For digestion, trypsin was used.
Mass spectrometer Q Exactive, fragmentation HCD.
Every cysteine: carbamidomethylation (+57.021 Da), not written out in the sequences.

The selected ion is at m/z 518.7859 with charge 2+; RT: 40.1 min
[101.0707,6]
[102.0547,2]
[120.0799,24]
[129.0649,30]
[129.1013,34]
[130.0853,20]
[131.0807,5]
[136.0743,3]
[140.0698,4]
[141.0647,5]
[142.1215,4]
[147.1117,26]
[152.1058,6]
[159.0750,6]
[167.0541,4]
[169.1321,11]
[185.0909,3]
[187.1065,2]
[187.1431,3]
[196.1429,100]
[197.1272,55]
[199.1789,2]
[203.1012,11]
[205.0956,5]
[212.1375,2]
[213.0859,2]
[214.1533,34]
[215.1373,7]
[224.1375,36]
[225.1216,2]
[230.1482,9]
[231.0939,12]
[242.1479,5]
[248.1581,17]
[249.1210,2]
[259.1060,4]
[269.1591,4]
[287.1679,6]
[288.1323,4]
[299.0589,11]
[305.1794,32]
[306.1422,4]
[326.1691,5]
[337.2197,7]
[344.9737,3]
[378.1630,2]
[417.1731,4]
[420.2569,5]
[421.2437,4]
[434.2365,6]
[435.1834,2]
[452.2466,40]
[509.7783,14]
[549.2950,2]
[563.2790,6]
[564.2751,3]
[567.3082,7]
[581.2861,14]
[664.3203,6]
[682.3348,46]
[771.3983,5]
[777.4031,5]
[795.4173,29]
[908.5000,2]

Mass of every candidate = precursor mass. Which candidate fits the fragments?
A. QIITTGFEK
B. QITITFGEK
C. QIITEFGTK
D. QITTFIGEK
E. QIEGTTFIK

QIITEFGTK, labeled C. Per candidate, the matched b and y ions number 6 for A, 5 for B, 9 for C, 4 for D and 5 for E.

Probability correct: 0.99
What each peak is: int. IT-18 197.1272; y6 682.3348; y4 452.2466; b2-18 224.1375; y1-18 129.1013; a2 214.1533; y3 305.1794; y7 795.4173; y1 147.1117; F immonium 120.0799; y1-17 130.0853; y2 248.1581; y5 581.2861; precursor-18(2+) 509.7783; int. TE 231.0939; int. TE-28 203.1012; y2-18 230.1482; b3-18 337.2197; b5-18 567.3082; int. IT 215.1373; int. GT 159.0750; y6-18 664.3203; y5-18 563.2790; a1 101.0707; y4-18 434.2365; y3-18 287.1679; int. FG 205.0956; int. GT-18 141.0647; y7-18 777.4031; b2 242.1479; int. GT-28 131.0807; b7-18 771.3983; int. FGT-18 288.1323; int. FGT 306.1422; int. IT-28 187.1431; E immonium 102.0547; int. TEFG 435.1834; y8 908.5000; int. TEF 378.1630; b2-17 225.1216; int. TE-18 213.0859